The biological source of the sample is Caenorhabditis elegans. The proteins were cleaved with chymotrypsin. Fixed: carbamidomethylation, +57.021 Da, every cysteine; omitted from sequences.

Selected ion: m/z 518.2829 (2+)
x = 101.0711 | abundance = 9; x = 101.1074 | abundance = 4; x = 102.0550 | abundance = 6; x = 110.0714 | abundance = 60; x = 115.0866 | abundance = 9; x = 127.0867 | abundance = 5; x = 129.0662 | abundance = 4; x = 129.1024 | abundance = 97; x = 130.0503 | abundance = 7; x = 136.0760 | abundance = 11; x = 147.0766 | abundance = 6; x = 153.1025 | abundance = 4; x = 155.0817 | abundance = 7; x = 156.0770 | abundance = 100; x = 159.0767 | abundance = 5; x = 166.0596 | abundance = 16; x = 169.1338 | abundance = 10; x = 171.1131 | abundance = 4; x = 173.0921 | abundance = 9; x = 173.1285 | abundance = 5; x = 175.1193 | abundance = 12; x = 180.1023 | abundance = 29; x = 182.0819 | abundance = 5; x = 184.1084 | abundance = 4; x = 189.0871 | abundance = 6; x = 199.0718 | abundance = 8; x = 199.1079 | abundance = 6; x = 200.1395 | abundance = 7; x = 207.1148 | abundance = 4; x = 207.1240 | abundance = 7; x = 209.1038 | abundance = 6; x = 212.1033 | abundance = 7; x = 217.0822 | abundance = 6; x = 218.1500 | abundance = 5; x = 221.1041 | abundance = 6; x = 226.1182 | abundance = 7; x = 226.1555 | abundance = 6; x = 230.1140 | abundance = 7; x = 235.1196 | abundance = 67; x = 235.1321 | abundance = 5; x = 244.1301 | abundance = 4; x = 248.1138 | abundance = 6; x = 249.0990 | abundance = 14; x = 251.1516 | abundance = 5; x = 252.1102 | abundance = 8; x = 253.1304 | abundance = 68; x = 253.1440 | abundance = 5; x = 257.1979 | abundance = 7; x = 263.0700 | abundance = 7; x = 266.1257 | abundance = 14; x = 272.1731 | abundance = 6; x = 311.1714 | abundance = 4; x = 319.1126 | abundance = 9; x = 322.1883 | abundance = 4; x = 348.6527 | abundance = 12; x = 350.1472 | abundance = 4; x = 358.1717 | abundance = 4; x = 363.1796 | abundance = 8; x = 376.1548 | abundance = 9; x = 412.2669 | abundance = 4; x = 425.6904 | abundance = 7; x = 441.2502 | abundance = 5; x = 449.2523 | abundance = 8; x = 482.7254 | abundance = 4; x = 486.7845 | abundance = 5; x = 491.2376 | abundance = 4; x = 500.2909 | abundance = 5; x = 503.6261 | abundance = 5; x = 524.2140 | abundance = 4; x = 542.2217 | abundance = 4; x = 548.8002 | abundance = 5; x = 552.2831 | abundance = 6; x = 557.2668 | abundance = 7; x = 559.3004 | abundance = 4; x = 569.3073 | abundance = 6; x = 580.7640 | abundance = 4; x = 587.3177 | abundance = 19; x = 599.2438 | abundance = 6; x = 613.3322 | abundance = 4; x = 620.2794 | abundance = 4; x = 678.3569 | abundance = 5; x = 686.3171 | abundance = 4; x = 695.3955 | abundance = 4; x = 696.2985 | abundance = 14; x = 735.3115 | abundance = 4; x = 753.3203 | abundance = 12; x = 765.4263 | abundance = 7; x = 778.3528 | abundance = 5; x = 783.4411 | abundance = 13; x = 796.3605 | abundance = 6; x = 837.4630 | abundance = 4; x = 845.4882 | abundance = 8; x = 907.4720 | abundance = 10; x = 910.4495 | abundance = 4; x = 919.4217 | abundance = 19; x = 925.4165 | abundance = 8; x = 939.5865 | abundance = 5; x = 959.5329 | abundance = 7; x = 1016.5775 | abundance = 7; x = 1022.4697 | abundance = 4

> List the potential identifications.
* KTGATQPVPH (99%)

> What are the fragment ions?
101.0711 -> Imm-Q; 101.1074 -> a1; 110.0714 -> Imm-H; 156.0770 -> y1; 212.1033 -> TGA-H2O internal; 230.1140 -> TGA internal; 235.1196 -> y2-H2O; 253.1304 -> y2; 358.1717 -> GATQ internal; 441.2502 -> b5-H2O; 449.2523 -> y4; 569.3073 -> b6-H2O; 587.3177 -> b6; 678.3569 -> y6; 765.4263 -> b8-H2O; 783.4411 -> b8; 907.4720 -> y9

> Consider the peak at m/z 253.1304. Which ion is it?
For m/z 253.1304, the assignment is y2: the last 2 residues (PH), charge 1+.

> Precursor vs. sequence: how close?
By calculation the m/z is 518.2827, which means an error of +0.3 ppm.